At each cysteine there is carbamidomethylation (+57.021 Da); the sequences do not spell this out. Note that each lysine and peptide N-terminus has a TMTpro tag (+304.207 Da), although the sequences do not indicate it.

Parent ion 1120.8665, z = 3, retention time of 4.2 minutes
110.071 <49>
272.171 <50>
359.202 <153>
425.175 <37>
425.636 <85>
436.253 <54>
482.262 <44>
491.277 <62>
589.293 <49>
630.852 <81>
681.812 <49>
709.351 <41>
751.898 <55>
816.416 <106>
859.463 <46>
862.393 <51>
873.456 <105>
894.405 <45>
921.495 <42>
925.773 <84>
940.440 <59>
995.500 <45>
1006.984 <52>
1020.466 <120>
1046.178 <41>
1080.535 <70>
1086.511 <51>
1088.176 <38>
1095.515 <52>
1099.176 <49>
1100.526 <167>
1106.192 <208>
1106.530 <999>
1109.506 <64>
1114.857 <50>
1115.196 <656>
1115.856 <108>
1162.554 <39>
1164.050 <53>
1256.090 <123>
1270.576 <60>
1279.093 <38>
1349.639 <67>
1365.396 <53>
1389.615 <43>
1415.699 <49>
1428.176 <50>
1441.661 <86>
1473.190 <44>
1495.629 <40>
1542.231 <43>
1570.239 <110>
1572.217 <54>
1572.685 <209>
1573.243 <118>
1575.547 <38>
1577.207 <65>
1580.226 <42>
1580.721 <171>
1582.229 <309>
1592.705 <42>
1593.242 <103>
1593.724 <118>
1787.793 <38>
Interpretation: MELERPGGNEITR(+0.98)GGSTSYGTGSETESPR (0.40)
Neutral mass: 3359.578 Da
Matched peaks:
- parent-NH3³⁺, 1115.196
- y16, 1572.685
- y3, 359.202
- y10, 1020.466
- b28²⁺, 1593.724
- b12²⁺, 816.416
- b18-H2O²⁺, 1080.535
- y12, 1270.576
- b1, 436.253
- y8, 862.393
- b25-H2O²⁺, 1428.176
- parent-H2O³⁺, 1114.857
- y2, 272.171
- y5, 589.293
- b16²⁺, 995.500
- b5²⁺, 482.262
- b10²⁺, 709.351
- b19-NH3²⁺, 1162.554

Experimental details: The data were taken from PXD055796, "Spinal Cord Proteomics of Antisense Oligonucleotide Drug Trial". Sample origin: Homo sapiens. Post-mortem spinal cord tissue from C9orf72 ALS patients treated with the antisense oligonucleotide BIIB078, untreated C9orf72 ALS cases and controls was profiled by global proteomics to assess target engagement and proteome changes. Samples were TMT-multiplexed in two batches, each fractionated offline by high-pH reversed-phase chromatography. Experimental condition: run type: fraction series; material: spinal cord tissue; extract: high-pH reversed-phase peptide fraction; fraction: 43. Proteins were proteolysed with trypsin. Instrument: Orbitrap Astral (fragmentation by HCD).